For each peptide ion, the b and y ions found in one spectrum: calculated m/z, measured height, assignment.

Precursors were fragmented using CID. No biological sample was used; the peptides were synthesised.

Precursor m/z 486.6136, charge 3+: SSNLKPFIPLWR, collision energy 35
175.071 [1] b2
175.119 [1] y1
181.103 [1] y2 2+
237.645 [1] y3 2+
265.650 [1] b5 2+
286.171 [100] y4 2+
289.114 [1] b3
314.177 [1] b6 2+
342.713 [2] y5 2+
361.198 [7] y2
387.711 [1] b7 2+
402.198 [12] b4
416.247 [1] y6 2+
444.253 [43] b8 2+
464.774 [1] y7 2+
474.282 [7] y3
492.779 [1] b9 2+
528.821 [2] y8 2+
530.293 [1] b5
549.321 [1] b10 2+
571.335 [81] y4
585.363 [2] y9 2+
627.346 [1] b6
642.361 [10] b11 2+
642.385 [10] y10 2+
684.419 [1] y5
685.901 [1] y11 2+
774.414 [9] b7
831.488 [1] y6
887.499 [35] b8
928.540 [1] y7

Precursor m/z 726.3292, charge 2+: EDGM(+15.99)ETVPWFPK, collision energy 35
244.166 [8] y2
245.077 [1] b2
302.098 [1] b3
391.234 [4] y3
449.134 [1] b4
502.266 [1] y8 2+
575.784 [1] y9 2+
577.313 [1] y4
578.176 [1] b5
604.294 [2] y10 2+
674.366 [100] y5
679.224 [1] b6
773.434 [9] y6
778.292 [22] b7
874.482 [7] y7
875.345 [2] b8
1003.525 [5] y8
1061.424 [2] b9
1150.560 [1] y9
1207.582 [2] y10
1208.493 [9] b10
1305.546 [1] b11
1322.609 [1] y11

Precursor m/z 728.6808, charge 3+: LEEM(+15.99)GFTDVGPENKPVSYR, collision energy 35
213.111 [1] y3 2+
243.134 [7] b2
262.645 [1] y4 2+
311.171 [1] y5 2+
338.182 [1] y2
372.177 [3] b3
375.219 [1] y6 2+
425.214 [1] y3
432.240 [2] y7 2+
519.212 [4] b4
524.283 [1] y4
545.288 [10] y9 2+
573.799 [46] y10 2+
576.233 [2] b5
621.336 [15] y5
623.333 [46] y11 2+
680.846 [14] y12 2+
723.302 [1] b6
749.430 [1] y6
804.904 [16] y14 2+
824.349 [3] b7
830.880 [1] b15 2+
833.415 [62] y15 2+
863.473 [2] y7
880.414 [1] b16 2+
906.933 [40] y16 2+
923.930 [1] b17 2+
939.376 [16] b8
971.454 [100] y17 2+
992.516 [1] y8
1038.445 [3] b9
1089.569 [1] y9
1095.466 [1] b10
1146.590 [2] y10
1192.519 [1] b11
1245.659 [2] y11
1321.562 [1] b12
1360.686 [1] y12
1435.605 [1] b13
1461.733 [1] y13
1563.700 [1] b14
1759.821 [1] b16

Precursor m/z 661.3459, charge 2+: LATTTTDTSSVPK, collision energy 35
244.166 [88] y2
286.176 [20] b3
343.234 [11] y3
367.190 [2] y7 2+
387.224 [28] b4
430.266 [28] y4
468.238 [7] y9 2+
488.271 [24] b5
517.298 [20] y5
569.285 [72] y11 2+
589.319 [20] b6
618.346 [36] y6
704.346 [18] b7
733.373 [38] y7
805.394 [32] b8
834.420 [77] y8
892.426 [65] b9
935.468 [100] y9
979.458 [8] b10
1036.516 [34] y10
1078.526 [48] b11
1137.563 [30] y11
1175.579 [24] b12
1208.600 [5] y12

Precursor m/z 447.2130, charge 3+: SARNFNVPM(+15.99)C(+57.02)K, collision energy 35
147.113 [1] y1
158.092 [1] b3 2+
159.076 [1] b2
215.114 [1] b4 2+
276.119 [32] y4 2+
288.648 [1] b5 2+
307.143 [1] y2
315.178 [1] b3
325.654 [4] y5 2+
345.670 [8] b6 2+
395.204 [81] b7 2+
429.220 [4] b4
454.179 [3] y3
456.209 [1] y7 2+
513.231 [1] y8 2+
517.248 [1] b9 2+
551.232 [100] y4
576.289 [2] b5
591.281 [3] y9 2+
597.263 [2] b10 2+
650.300 [5] y5
690.332 [10] b6
764.343 [1] y6
789.400 [12] b7

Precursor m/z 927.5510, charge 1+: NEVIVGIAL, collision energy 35
316.223 [1] y3
343.161 [6] b3
373.245 [1] y4
456.245 [8] b4
472.313 [8] y5
555.314 [14] b5
585.397 [4] y6
612.335 [17] b6
684.465 [2] y7
725.419 [100] b7
796.456 [82] b8
813.508 [1] y8